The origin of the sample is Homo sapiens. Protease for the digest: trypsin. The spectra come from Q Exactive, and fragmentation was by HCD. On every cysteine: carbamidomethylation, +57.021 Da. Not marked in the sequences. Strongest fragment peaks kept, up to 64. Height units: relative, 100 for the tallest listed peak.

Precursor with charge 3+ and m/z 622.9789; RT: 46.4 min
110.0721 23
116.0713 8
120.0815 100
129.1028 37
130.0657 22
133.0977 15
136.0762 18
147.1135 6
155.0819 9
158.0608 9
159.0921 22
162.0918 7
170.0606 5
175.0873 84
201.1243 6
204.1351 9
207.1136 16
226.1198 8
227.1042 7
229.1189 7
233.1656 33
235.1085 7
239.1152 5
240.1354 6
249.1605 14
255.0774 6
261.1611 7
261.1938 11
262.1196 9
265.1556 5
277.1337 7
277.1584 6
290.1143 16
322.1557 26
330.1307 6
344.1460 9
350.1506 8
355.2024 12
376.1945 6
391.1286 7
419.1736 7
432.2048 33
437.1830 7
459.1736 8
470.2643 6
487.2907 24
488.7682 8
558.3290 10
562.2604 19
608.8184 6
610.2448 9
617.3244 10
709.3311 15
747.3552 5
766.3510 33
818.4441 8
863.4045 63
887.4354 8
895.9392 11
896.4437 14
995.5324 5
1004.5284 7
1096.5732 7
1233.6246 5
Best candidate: DKEGKFLWPGFGENSR - 90%
Formula: C85H123N23O25; Theoretical neutral mass: 1865.9060 Da; Precursor mass error: +4.7 ppm; Bonds covered: 6 of 15; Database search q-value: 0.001; Source protein: Phosphoenolpyruvate carboxykinase, cytosolic [GTP] (PCK1, P35558); Protein positions: 520-535; Order taken from the database: D1-L7, G12-E13, N14-R16
Fragment ions: 120.08 Imm-F, 159.09 Imm-W, 226.12 b2-H2O, 227.10 b2-NH3, 262.12 int(GFG), 376.19 y3, 432.20 y8++, 562.26 y5, 709.33 y6, 766.35 y7, 818.44 b7, 863.40 y8, 1004.53 b8